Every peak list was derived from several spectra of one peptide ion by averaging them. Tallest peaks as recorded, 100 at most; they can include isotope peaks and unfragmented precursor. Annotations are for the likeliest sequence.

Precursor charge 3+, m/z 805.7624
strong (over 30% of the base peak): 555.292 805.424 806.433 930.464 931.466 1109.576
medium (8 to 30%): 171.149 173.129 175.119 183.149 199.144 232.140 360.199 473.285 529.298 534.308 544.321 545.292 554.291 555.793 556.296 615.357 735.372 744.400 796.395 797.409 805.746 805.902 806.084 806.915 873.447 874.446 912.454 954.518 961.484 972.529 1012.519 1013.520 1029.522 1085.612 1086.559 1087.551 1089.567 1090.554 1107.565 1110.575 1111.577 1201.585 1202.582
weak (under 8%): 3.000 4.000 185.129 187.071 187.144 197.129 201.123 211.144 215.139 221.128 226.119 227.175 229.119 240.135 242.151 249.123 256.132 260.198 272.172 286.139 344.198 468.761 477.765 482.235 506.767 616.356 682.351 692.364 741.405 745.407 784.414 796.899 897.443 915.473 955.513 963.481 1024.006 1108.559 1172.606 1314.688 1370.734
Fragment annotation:
m/z 171.149: a2+
m/z 175.119: y1+
m/z 185.129: internal-AI
m/z 187.071: internal-GE
m/z 187.144: internal-TI-CO
m/z 197.129: internal-TI-H2O
m/z 199.144: b2+
m/z 215.139: internal-TI
m/z 232.140: y2+
m/z 242.151: internal-IQ
m/z 286.139: internal-VGE
m/z 360.199: y3+
m/z 473.285: y4+
m/z 477.765: b9-H2O++
m/z 534.308: b10-H2O++
m/z 544.321: y5+
m/z 615.357: y6+
m/z 616.356: y6+ 13C
m/z 744.400: y7+
m/z 745.407: y7+ 13C
m/z 873.447: y8+
m/z 874.446: y8+ 13C
m/z 912.454: y9-H2O+
m/z 930.464: y9+
m/z 931.466: y9+ 13C
m/z 954.518: b9-H2O+
m/z 955.513: b9-H2O+ 13C
m/z 963.481: b19-NH3++
m/z 972.529: b9+
m/z 1012.519: y10-NH3+
m/z 1013.520: y10-NH3+ 13C
m/z 1029.522: y10+
m/z 1085.612: b10+
m/z 1086.559: y11+
m/z 1087.551: y11+ 13C
m/z 1201.585: y12+
m/z 1202.582: y12+ 13C
Potential peptides:
- VVINKDTTTII[Oxidation]DGVGEEAAIQGR [99%]
Calculated mass: 2414.2653 Da | Intensity explained: 44% | Taxon: Escherichia coli

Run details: The biological material was derived from Escherichia coli. Fragmentation type: HCD.